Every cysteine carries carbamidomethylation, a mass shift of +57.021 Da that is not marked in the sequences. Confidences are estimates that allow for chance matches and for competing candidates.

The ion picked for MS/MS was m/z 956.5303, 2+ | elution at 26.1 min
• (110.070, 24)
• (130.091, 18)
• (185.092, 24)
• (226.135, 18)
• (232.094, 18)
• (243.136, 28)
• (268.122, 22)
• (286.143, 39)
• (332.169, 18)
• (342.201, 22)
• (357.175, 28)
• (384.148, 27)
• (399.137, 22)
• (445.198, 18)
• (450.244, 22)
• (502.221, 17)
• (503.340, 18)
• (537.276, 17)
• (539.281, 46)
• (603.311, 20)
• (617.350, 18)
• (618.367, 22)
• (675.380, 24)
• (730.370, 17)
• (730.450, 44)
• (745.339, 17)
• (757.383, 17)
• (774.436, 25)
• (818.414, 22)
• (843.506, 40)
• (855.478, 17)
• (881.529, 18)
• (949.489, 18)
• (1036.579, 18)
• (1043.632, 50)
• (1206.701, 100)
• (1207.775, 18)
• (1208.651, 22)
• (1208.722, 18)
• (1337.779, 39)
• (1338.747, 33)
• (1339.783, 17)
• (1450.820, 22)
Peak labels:
617.350,y5
730.450,y6 +L
1043.632,y9 +SLL
1206.701,y10 +Y
1450.820,y12 +LM
855.478,y15++ +TAS
185.092,b2-H2O
286.143,b3-H2O
357.175,b4-H2O
342.201,internal-LLD
Plausible peptides:
* TTTASLMYSLLLDLNKK (prob. 0.90)
Mods: none
Precursor error: +3.8 ppm
Share of listed intensity explained: 33%
Bonds covered: 6 of 16
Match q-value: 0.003
Neutral mass: 1911.046 Da

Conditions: The study profiles the whole proteomes of 7 Helicobacter pylori strains by LC-MS/MS. It searches the data against a non-redundant tryptic peptide database built from 52 sequenced H. pylori genomes, so that strains without a sequenced genome can also be analysed. Strains are clustered by proteome profile and compared with genome-based clustering, and phosphorylation sites are identified. Sample details: organism: Helicobacter pylori. The proteins underwent trypsin digestion.